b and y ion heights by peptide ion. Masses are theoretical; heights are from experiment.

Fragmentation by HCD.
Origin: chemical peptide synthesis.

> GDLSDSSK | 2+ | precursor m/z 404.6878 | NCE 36
147.113 88 y1+
173.056 23 b2+
234.145 60 y2+
286.140 10 b3+
321.177 74 y3+
436.204 35 y4+
523.236 100 y5+
636.320 18 y6+

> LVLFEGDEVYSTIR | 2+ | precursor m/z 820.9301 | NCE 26
175.119 6 y1+
213.160 100 b2+
288.203 4 y2+
326.244 55 b3+
389.251 7 y3+
473.312 11 b4+
476.283 22 y4+
584.778 5 y10++
602.355 8 b5+
639.346 31 y5+
658.312 16 y11++
659.376 1 b6+
714.854 28 y12++
738.414 14 y6+
764.388 2 y13++
774.403 2 b7+
867.457 13 y7+
903.446 3 b8+
982.484 12 y8+
1002.514 3 b9+
1039.505 66 y9+
1165.578 1 b10+
1168.548 53 y10+
1315.616 44 y11+
1428.701 26 y12+

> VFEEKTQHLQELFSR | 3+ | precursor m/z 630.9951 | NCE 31
175.119 7 y1+
247.144 40 b2+
262.151 7 y2+
376.187 8 b3+
409.219 19 y3+
446.748 2 y7++
500.248 13 b8++
505.229 2 b4+
515.277 20 y8++
522.303 25 y4+
556.790 2 b9++
579.307 2 y9++
620.820 7 b10++
629.831 24 y10++
633.324 4 b5+
651.346 40 y5+
693.878 42 y11++
758.399 59 y12++
779.405 71 y6+
822.921 100 y13++
862.430 5 b7+
892.489 56 y7+
896.455 64 y14++
999.489 7 b8+
1029.548 31 y8+
1157.606 15 y9+
1240.632 2 b10+
1258.654 14 y10+

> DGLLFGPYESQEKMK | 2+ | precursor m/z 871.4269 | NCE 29
147.113 6 y1+
173.056 2 b2+
278.153 6 y2+
286.140 93 b3+
399.224 29 b4+
406.248 3 y3+
535.291 6 y4+
546.292 5 b5+
570.274 19 y9++
598.784 28 y10++
603.314 2 b6+
672.319 34 y11++
728.861 16 y12++
750.381 16 y6+
785.403 2 y13++
813.913 7 y14++
879.424 9 y7+
1042.487 5 y8+
1139.540 51 y9+
1196.562 100 y10+
1343.630 60 y11+
1456.714 10 y12+

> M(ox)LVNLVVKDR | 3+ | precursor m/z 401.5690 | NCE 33
175.119 43 y1+
209.624 3 y3++
259.158 11 y4++
261.127 5 b2+
290.146 16 y2+
308.692 5 y5++
360.195 5 b3+
365.235 6 y6++
418.241 52 y3+
422.256 14 y7++
457.281 1 b8++
471.790 10 y8++
474.238 5 b4+
517.309 100 y4+
587.322 5 b5+
616.378 34 y5+
729.462 11 y6+
843.505 10 y7+

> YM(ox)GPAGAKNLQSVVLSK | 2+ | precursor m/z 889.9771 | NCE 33
147.113 30 y1+
234.145 100 y2+
311.106 31 b2+
347.229 79 y3+
368.127 14 b3+
446.297 45 y4+
536.217 11 b5+
545.366 11 y5+
574.282 9 b11++
617.798 20 b12++
622.372 3 y12++
632.398 22 y6+
664.276 14 b7+
667.332 11 b13++
706.417 27 y14++
734.928 76 y15++
760.456 9 y7+
792.371 8 b8+
808.445 11 y16++
873.540 9 y8+
906.414 4 b9+
987.583 18 y9+
1019.498 8 b10+
1115.678 19 y10+
1147.556 8 b11+
1186.715 5 y11+
1234.589 8 b12+
1243.737 18 y12+
1314.774 9 y13+
1333.657 4 b13+
1411.827 8 y14+
1468.848 18 y15+
1545.809 4 b15+

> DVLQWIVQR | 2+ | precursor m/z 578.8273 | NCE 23
175.119 12 y1+
215.103 50 b2+
303.178 20 y2+
328.187 34 b3+
402.246 43 y3+
415.238 17 y6++
456.245 26 b4+
471.780 64 y7++
515.330 43 y4+
642.325 20 b5+
701.409 100 y5+
755.409 14 b6+
829.468 53 y6+
854.477 6 b7+
942.552 25 y7+
982.536 2 b8+

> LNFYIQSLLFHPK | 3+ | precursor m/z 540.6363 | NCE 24
228.134 50 b2+
244.166 24 y2+
321.192 6 y5++
375.203 12 b3+
377.734 4 y6++
381.224 12 y3+
421.250 5 y7++
485.279 10 y8++
528.293 33 y4+
538.266 16 b4+
541.821 32 y9++
623.353 34 y10++
641.377 52 y5+
651.350 9 b5+
688.872 3 b11++
696.887 100 y11++
737.398 2 b12++
753.909 55 y12++
779.409 4 b6+
841.493 40 y7+
866.441 6 b7+
969.552 16 y8+
979.525 2 b8+
1082.636 8 y9+
1245.699 2 y10+

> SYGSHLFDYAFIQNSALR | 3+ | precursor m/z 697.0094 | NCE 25
175.119 7 y1+
251.103 2 b2+
288.203 5 y2+
344.690 9 y6++
359.240 7 y3+
401.233 15 y7++
446.272 16 y4+
474.767 9 y8++
535.733 6 b9++
560.315 54 y5+
571.251 14 b10++
644.785 13 b11++
645.299 12 b6+
688.374 100 y6+
701.327 3 b12++
792.367 3 b7+
801.458 42 y7+
822.378 2 b14++
907.394 11 b8+
948.526 25 y8+
1019.563 3 y9+
1070.458 16 b9+
1141.495 58 b10+
1288.563 42 b11+
1401.647 7 b12+

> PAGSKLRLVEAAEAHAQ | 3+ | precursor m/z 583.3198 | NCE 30
147.076 100 y1+
169.097 32 b2+
218.114 41 y2+
226.119 10 b3+
313.151 5 b4+
355.172 24 y3+
355.719 7 b7++
426.210 18 y4+
441.246 4 b5+
461.795 16 b9++
526.317 17 b10++
555.252 6 y5+
561.835 10 b11++
597.354 10 b12++
626.289 9 y6+
654.357 13 y12++
661.875 45 b13++
697.394 59 b14++
718.404 19 y13++
761.920 17 y14++
765.923 19 b15++
790.431 93 y15++
801.442 13 b16++
825.950 72 y16++
1393.780 9 b14+